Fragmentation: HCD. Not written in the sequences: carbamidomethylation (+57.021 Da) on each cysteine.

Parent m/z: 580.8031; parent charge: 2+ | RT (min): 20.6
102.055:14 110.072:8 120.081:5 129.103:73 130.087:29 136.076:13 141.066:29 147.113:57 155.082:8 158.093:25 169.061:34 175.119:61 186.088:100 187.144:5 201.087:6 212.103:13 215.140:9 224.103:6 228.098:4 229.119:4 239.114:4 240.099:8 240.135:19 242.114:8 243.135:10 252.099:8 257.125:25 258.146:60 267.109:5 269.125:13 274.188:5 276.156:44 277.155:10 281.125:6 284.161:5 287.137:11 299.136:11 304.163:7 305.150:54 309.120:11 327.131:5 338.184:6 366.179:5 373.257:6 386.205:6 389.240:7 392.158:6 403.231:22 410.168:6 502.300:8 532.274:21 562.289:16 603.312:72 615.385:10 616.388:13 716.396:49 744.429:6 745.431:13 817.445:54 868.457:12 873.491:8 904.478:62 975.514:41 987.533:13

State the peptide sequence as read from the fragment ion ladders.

Neutral mass 1159.592 Da (precursor m/z 580.8031, 2+).

y ladder from the C-terminus, baseline water + proton = 19.018:
y1 175.119: +156.101 = R
y2 304.163: +129.044 = E
y3 403.231: +99.068 = V
y4 532.274: +129.043 = E
y5 603.312: +71.038 = A
y6 716.396: +113.084 = L/I
y7 817.445: +101.049 = T
y8 904.478: +87.033 = S
y9 975.514: +71.036 = A
From the final y ion to the full peptide (MH+): 185.08 = a gap that may be A + N, or G + Q (this step gives no order)

With a proton (1.007) as the starting point, the b ladder from the N-terminus reads:
b2 186.088: +185.081 = a gap that may be A + N, or G + Q (this step gives no order)
b3 257.125: +71.037 = A

Result: <gap 185.081>ASTLAEVER, incomplete where a mass is shown. I and L are not distinguished.

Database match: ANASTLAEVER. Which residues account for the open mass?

185.081 = AN (calculated 185.080)
The peptide's calculated mass is 1159.583 Da.

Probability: 99%
Marked peaks: 102.055 is imm E, 158.093 is a2, 169.061 is b2-NH3, 175.119 is y1, 186.088 is b2, 187.144 is internal TL-CO, 201.087 is internal AE, 215.140 is internal TL, 229.119 is internal EV, 239.114 is b3-H2O, 240.099 is b3-NH3, 257.125 is b3, 287.137 is y2-NH3, 304.163 is y2, 327.131 is b4-NH3, 386.205 is y3-NH3, 403.231 is y3, 532.274 is y4, 603.312 is y5, 716.396 is y6, 817.445 is y7, 904.478 is y8, 975.514 is y9